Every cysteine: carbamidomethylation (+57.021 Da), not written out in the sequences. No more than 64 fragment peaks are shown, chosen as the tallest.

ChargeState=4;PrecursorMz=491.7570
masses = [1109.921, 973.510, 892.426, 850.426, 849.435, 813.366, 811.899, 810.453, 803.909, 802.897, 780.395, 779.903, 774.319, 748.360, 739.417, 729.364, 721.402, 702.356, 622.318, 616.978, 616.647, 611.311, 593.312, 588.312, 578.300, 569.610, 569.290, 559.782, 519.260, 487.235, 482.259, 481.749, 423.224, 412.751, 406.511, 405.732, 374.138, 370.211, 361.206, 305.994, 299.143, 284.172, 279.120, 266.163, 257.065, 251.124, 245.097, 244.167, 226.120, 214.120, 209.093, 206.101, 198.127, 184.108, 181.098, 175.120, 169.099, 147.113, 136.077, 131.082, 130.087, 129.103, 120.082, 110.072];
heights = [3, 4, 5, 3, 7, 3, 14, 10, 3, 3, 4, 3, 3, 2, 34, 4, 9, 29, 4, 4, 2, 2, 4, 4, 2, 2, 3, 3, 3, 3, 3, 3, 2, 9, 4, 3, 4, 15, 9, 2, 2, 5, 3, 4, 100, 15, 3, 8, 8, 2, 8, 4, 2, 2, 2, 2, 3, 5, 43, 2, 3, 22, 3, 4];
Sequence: VNKPM[Oxidation]ELYYAPTKEHK, 0.99
Explained intensity: 43%; Bond coverage: 8 of 15; Protein match: E3 ubiquitin-protein ligase RING2 (RNF2, Q99496); Observed mass: 1962.999 Da; Residues the ladder does not order: P4-Y8, P11-E14
Identified fragments: 147.113 (y1) | 284.172 (y2) | 739.417 (y6) | 370.211 (y6^2) | 810.453 (y7) | 405.732 (y7^2) | 973.510 (y8) | 811.899 (y13^2) | 622.318 (y15^3) | 214.120 (b2) | 129.103 (y1-H2O) | 130.087 (y1-NH3) | 266.163 (y2-H2O) | 721.402 (y6-H2O) | 361.206 (y6-H2O^2) | 559.782 (y9-H2O^2) | 779.903 (y13-CH4SO^2) | 802.897 (y13-H2O^2) | 569.290 (b5-NH3) | 374.138 (int PM[Oxidation]E) | 487.235 (int NKPM[Oxidation]) | 593.312 (int PTKEH) | 110.072 (imm(H)) | 136.077 (imm(Y))

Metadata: The material is from Homo sapiens. Cleaved with trypsin. Frag. method: HCD.